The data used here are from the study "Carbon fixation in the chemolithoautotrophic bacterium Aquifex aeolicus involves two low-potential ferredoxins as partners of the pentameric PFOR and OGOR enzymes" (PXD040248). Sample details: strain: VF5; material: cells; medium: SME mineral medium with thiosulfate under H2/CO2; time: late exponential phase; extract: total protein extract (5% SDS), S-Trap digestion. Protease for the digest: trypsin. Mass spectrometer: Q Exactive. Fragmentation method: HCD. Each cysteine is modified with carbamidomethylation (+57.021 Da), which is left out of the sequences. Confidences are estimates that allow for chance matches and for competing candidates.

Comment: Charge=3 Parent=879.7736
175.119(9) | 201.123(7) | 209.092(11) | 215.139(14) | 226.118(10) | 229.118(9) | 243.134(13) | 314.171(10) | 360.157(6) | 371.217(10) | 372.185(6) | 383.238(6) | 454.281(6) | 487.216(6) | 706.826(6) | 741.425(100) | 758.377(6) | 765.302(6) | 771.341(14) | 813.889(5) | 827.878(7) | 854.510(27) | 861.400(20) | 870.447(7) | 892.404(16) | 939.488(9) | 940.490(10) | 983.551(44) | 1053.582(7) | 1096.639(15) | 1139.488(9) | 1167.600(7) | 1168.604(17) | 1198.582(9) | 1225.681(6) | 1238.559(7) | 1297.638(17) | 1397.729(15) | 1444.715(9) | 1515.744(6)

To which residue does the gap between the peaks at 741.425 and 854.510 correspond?
A gap of 113.085 fits leucine or isoleucine (L/I), residue mass 113.084.

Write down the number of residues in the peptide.
22 amino acid residues.

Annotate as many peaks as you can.
y1 175.119, y6 741.425, y6(2+) 371.217, y7 854.510, y8 983.551, y9 1096.639, y10 1225.681, y12 1397.729, b3 372.185, b4 487.216, b6 765.302, b12(2+) 706.826, b13(2+) 771.341, b14(2+) 827.878, b15(2+) 892.404, b2-17 226.118, int(SL) 201.123, int(EI-28) 215.139, int(EI) 243.134

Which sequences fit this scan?
NKEDYDKFSLGDEIEIPNLIER [99%]

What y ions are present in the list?
y1, y6, y7, y8, y9, y10 and y12.

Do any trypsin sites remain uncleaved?
The chain stayed uncut after K2 and K7, which makes 2.

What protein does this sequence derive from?
Aconitate hydratase A (aco, O67656), residues 587 to 608.